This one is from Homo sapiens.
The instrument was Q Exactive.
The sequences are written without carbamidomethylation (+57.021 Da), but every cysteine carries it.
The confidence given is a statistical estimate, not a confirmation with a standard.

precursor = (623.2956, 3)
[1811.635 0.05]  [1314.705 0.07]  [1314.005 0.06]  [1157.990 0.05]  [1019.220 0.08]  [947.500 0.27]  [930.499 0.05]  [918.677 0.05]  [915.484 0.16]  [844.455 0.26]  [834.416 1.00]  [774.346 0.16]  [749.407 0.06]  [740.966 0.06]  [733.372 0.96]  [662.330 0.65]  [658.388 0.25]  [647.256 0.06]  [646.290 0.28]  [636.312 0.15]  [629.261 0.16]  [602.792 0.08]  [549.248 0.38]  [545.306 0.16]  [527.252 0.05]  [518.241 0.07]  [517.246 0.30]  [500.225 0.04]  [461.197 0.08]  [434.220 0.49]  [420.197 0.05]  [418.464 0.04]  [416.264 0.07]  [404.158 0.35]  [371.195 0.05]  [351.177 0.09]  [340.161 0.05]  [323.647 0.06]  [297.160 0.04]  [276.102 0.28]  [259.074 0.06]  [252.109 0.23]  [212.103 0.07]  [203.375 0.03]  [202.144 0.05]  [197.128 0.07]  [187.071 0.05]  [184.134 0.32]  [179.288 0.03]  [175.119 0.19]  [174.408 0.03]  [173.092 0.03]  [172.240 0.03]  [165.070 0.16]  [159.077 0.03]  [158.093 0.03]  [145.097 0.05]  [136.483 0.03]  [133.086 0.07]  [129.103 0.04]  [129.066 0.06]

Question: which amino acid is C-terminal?
Arginine [R].

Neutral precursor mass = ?
That works out to 1866.865 Da: (m/z − 1.00728) × 3.

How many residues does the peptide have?
15 amino acid residues.

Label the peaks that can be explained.
175.119	y1
434.220	y3
549.248	y4
662.330	y5
733.372	y6
834.416	y7
947.500	y8
276.102	b2
404.158	b3
517.246	b4
646.290	b5
774.346	b6
158.093	y1-NH3
602.792	y10-H2O(2+)
212.103	b2-CH4SO
259.074	b2-NH3
340.161	b3-CH4SO
500.225	b4-NH3
629.261	b5-NH3
145.097	int. TA-CO
173.092	int. TA
371.195	int. QLE
518.241	b4 13C

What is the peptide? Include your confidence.
M(ox)QQLEQM(ox)LTALDQMR (almost certain)

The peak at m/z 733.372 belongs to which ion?
Peak m/z 733.372 -> y6: the last 6 residues (ALDQMR), charge 1+.

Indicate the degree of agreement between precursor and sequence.
Error +0.6 ppm vs. calculated m/z 623.2952.

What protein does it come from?
Signal transducer and activator of transcription 3 (STAT3, P40763), residues 200 to 214.

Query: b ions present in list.
b2, b3, b4, b5 and b6.